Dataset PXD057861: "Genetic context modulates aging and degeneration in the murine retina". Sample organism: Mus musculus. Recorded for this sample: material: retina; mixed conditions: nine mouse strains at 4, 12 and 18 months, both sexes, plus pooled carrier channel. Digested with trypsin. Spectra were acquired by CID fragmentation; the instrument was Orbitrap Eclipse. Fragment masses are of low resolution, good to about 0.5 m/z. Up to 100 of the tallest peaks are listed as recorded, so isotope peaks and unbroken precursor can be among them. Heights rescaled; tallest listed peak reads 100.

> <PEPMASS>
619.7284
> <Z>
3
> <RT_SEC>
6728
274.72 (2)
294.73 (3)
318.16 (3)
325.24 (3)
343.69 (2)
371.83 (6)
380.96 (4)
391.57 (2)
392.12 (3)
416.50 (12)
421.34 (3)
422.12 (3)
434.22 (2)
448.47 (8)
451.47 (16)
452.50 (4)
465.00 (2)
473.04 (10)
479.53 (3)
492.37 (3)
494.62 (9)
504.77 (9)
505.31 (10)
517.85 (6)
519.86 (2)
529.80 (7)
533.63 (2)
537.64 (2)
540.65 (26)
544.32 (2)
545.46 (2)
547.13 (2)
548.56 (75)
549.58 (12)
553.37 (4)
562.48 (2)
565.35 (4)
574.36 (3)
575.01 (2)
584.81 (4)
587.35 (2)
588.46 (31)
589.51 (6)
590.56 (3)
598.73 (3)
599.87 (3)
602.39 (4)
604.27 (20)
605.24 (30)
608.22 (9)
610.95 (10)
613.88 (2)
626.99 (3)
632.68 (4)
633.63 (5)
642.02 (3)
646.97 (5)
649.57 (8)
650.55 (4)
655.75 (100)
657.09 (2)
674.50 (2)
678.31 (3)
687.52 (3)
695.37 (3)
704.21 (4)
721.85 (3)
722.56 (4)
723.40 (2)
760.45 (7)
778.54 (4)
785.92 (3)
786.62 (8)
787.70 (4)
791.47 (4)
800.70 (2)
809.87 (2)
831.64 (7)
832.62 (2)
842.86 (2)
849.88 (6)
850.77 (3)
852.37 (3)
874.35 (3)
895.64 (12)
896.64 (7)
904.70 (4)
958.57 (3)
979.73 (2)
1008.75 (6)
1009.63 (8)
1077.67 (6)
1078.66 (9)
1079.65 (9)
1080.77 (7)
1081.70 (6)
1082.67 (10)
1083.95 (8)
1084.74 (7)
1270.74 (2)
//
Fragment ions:
451.47 y1
548.56 y2
649.57 y3
778.54 y4
588.46 b3
895.64 b6
1008.75 b7
505.31 b7 2+
540.65 b8 2+
605.24 b9 2+
655.75 b10 2+
473.04 y6-H2O 2+
452.50 y1 iso1
549.58 y2 iso1
589.51 b3 iso1
650.55 y3 iso1
896.64 b6 iso1
Likeliest peptide: (+304.21)-GIIPPILAETPK(+304.21)
Posterior probability: 99%
PTMs: a TMTpro tag on the N-terminus and a TMTpro tag on K12
Elemental formula: C75[13C]14H151N15[15N]4O22
Precursor mass error: +0.1 ppm
Cleavages seen: 7 of 11
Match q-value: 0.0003
From protein: Mitochondrial 2-oxodicarboxylate carrier (Slc25a21, Q8BZ09)
Residues: 74-85
Organism: Mus musculus
Precursor neutral mass: 1856.163 Da